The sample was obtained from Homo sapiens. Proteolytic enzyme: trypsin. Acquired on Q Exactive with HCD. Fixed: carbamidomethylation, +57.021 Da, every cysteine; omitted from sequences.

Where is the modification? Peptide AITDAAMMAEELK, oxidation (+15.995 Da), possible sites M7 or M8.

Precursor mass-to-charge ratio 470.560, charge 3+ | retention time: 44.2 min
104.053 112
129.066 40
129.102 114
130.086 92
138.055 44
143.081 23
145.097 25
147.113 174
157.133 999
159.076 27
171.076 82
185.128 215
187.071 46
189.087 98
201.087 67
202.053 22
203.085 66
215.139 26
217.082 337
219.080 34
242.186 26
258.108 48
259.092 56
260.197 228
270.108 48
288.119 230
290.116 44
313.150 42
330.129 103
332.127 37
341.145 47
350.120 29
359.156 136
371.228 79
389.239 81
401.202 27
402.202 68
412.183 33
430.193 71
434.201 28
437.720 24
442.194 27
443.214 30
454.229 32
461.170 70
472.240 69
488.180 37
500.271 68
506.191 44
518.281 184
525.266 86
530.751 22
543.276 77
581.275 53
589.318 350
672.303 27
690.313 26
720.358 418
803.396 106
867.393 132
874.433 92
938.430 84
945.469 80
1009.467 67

M7 bears the modification, and the peptide is AITDAAM[+15.9949]MAEELK. The evidence from b7 at 690.313 and y6 at 720.358 fits M7 and not M8.

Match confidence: 0.99
Peak labels:
y1: 147.113
y2: 260.197
y3: 389.239
y4: 518.281
y5: 589.318
y6: 720.358
y7: 867.393
y7^2: 434.201
y8: 938.430
y9: 1009.467
b2: 185.128
b4: 401.202
b5: 472.240
b6: 543.276
b7: 690.313
y1-H2O: 129.102
y1-NH3: 130.086
y2-H2O: 242.186
y3-H2O: 371.228
y4-H2O: 500.271
y7-CH4SO: 803.396
y7-CH4SO^2: 402.202
y8-CH4SO: 874.433
y9-CH4SO: 945.469
b5-H2O: 454.229
b6-H2O: 525.266
b7-H2O: 672.303
a2: 157.133
int. AA: 143.081
int. DA-CO: 159.076
int. DA: 187.071
int. TD-CO: 189.087
int. AE: 201.087
int. MA: 203.085
int. IT: 215.139
int. TD: 217.082
int. AM[+15.9949]: 219.080
int. DAA: 258.108
int. EE: 259.092
int. TDA-H2O: 270.108
int. TDA: 288.119
int. AAM[+15.9949]: 290.116
int. AEE: 330.129
int. MAE: 332.127
int. AM[+15.9949]M: 350.120
int. TDAA: 359.156
int. AEEL: 443.214
int. MAEE: 461.170
imm(M): 104.053